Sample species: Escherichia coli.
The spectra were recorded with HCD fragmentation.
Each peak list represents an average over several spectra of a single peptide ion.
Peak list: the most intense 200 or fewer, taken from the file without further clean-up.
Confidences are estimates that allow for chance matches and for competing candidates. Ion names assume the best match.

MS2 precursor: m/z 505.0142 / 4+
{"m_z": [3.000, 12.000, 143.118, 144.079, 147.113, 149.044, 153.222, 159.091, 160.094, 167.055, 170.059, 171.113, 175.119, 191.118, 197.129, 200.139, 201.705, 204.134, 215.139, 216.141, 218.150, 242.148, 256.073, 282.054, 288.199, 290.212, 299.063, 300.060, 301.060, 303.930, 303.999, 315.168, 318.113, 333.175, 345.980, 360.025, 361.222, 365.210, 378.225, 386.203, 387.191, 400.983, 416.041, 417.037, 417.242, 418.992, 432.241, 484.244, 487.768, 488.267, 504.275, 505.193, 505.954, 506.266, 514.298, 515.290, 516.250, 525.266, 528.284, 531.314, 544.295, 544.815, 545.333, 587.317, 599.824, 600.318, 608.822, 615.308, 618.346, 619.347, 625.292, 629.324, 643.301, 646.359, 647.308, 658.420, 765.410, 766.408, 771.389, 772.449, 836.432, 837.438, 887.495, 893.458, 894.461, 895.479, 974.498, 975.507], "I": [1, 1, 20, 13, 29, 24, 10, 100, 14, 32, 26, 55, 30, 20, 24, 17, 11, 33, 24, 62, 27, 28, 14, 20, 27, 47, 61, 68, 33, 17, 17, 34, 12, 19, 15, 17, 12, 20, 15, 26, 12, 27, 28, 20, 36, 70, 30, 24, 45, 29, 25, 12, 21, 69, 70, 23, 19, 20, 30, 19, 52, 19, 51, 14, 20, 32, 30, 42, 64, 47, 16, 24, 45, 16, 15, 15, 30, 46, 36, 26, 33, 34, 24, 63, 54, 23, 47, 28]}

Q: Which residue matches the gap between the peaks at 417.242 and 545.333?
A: Here the gap is 128.091, a match for lysine (K) with its residue mass of 128.095.

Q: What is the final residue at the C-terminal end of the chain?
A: Arginine [R].

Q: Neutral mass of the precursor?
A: Neutral mass: 2016.028 Da; formula: (m/z − 1.00728) × 4.

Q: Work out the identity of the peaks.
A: 159.091: imm W, 544.295: y9²⁺, 545.333: y4, 974.498: y8, 487.768: y8²⁺, 615.308: b7, 417.242: y3, 600.318: y10-NH3²⁺, 608.822: y10²⁺, 175.119: y1, 488.267: y8²⁺+i, 975.507: y8+i, 288.199: y2, 772.449: y6, 887.495: y7, 599.824: y10-H2O²⁺, 658.420: y5, 378.225: y6-NH3²⁺, 160.094: imm W+i, 587.317: a7

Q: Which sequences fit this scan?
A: SGKVDGAWELSDNLKELR
ID confidence: near certain, 99%

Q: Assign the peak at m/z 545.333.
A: m/z 545.333: y4, the last 4 residues (KELR), charge 1+.

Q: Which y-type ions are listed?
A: y1, y2, y3, y4, y5, y6, y7, y8, y9 and y10.

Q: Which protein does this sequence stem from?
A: Alpha-2-macroglobulin (yfhM, P76578), residues 108 to 125.

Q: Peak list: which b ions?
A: b7.